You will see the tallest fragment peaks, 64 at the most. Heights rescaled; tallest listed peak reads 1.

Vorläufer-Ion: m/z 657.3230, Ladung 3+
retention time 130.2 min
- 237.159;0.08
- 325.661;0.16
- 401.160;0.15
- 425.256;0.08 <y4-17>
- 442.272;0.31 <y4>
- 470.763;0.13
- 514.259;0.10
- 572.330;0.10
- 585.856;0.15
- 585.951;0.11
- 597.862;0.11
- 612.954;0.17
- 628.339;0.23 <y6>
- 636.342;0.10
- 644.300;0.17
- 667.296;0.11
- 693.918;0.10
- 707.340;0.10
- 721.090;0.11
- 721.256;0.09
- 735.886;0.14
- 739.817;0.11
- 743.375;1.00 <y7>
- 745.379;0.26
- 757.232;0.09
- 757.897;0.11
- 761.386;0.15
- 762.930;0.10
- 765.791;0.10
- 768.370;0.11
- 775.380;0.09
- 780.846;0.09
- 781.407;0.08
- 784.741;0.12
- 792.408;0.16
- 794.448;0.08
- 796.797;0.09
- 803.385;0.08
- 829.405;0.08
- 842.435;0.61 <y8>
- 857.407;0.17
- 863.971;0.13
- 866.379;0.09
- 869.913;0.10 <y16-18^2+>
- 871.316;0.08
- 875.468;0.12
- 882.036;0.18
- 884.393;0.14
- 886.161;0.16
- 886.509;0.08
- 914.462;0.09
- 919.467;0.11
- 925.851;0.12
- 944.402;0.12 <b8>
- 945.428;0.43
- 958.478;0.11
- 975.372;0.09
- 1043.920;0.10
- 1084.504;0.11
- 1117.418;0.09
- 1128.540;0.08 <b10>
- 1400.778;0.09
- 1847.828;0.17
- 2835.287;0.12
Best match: VNPTVFFDIAVDGEPLGR with an aluminium ion in place of three protons (+23.958 Da); the site is not settled (tentative)
Observed mass: 1968.947 Da

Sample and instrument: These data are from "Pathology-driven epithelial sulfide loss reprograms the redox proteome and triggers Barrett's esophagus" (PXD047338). The sample is from Homo sapiens. Experimental condition: material: esophageal biopsy. The proteins had been digested by trypsin. Source instrument: timsTOF Pro 2.